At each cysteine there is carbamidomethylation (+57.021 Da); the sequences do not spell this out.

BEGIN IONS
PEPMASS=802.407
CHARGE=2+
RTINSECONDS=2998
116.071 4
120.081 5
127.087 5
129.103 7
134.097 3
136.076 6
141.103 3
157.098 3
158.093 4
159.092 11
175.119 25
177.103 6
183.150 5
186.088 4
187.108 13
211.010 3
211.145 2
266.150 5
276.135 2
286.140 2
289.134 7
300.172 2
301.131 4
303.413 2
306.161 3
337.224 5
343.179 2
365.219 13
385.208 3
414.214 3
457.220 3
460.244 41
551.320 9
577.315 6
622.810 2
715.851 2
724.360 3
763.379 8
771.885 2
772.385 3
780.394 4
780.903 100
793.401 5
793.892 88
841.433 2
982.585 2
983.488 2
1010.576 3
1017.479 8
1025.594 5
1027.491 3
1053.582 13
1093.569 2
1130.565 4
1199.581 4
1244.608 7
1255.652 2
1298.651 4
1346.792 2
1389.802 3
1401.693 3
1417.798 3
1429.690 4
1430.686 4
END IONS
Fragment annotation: 129.103 [a(1)+]; 157.098 [b(1)+]; 158.093 [y(1)-NH3+]; 159.092 [immonium W]; 175.119 [y(1)+]; 289.134 [y(2)-NH3+]; 301.131 [internal WN]; 306.161 [y(2)+]; 343.179 [b(2)+]; 414.214 [internal WNI]; 457.220 [b(3)+]; 460.244 [y(8)++]; 577.315 [y(5)+]; 622.810 [y(11)-NH3++]; 715.851 [y(12)-NH3++]; 724.360 [y(12)++]; 763.379 [y(7)+]; 793.401 [parent-H2O++]; 793.892 [parent-NH3++]; 841.433 [b(6)+]; 1017.479 [y(9)-NH3+]; 1027.491 [b(8)+]; 1130.565 [y(10)-NH3+]; 1199.581 [b(10)+]; 1244.608 [y(11)-NH3+]; 1298.651 [b(11)+]; 1401.693 [a(12)+]; 1429.690 [b(12)+]; 1430.686 [y(12)-NH3+]
Proposed peptide: [Carbamyl]-LWNIDRGETAVMR (90%)
Elemental formula: C68H110N22O21S
Calculated monoisotopic mass: 1602.7937 Da
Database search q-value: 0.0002
Organism: Candidatus Nitrospira
Measured neutral mass: 1602.799 Da

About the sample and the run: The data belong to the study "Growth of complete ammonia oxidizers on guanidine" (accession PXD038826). The material is from Candidatus Nitrospira inopinata. Enzymatic digestion was performed using trypsin. Fragment spectra were generated by HCD and measured on Q Exactive HF.